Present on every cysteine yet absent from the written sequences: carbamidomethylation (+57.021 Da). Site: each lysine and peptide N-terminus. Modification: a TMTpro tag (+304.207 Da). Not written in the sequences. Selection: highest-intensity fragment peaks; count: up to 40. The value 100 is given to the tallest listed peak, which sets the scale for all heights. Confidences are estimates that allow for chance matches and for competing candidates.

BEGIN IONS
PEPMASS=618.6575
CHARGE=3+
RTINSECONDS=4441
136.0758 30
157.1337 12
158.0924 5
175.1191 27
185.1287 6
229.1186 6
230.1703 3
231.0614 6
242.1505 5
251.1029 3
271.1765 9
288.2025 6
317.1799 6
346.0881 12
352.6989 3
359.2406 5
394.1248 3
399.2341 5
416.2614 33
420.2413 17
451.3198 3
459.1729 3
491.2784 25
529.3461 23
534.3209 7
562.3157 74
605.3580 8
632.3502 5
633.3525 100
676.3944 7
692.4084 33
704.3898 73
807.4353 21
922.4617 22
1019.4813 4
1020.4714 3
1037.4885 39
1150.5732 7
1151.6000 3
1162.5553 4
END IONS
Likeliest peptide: DAAAAIDDDYLGAIR
Estimated confidence: almost certain
Alternatives: n/a
Elemental formula: C74[13C]7H129N19[15N]2O28
Explained intensity: 96%
Bond coverage: 14 of 14
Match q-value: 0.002
Observed mass: 1852.951 Da
Assigned peaks: 633.3525 (b4), 562.3157 (b3), 704.3898 (b5), 1037.4885 (y9), 692.4084 (y6), 416.2614 (y4), 136.0758 (Y immonium), 175.1191 (y1), 491.2784 (b2), 529.3461 (y5), 922.4617 (y8), 807.4353 (y7), 420.2413 (b1), 157.1337 (internal-AI-28), 346.0881 (internal-DDD), 271.1765 (y2-17), 605.3580 (a4), 676.3944 (a5), 1150.5732 (y10), 534.3209 (a3), 231.0614 (internal-DD), 229.1186 (internal-ID), 185.1287 (internal-AI), 288.2025 (y2), 399.2341 (y4-17), 242.1505 (internal-LGA), 359.2406 (y3), 158.0924 (y1-17), 1019.4813 (y9-18), 1162.5553 (b9), 1020.4714 (y9-17), 394.1248 (internal-DDY), 459.1729 (internal-IDDD)

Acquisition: The sample was prepared from Arabidopsis thaliana. The study asks how autophagy contributes to acquired thermotolerance in Arabidopsis lacking the HSP70 co-chaperone FES1a. atg7 and atg7 fes1a seedlings were heat-acclimated, exposed to lethal heat stress and allowed to recover for 24 h, with unstressed seedlings as controls, in three biological replicates. Proteomes were compared by TMT quantitative proteomics. Sample details: material: seedlings; medium: MS solid medium. Protein cleavage by trypsin. MS2 spectra: HCD, acquired on Q Exactive HF.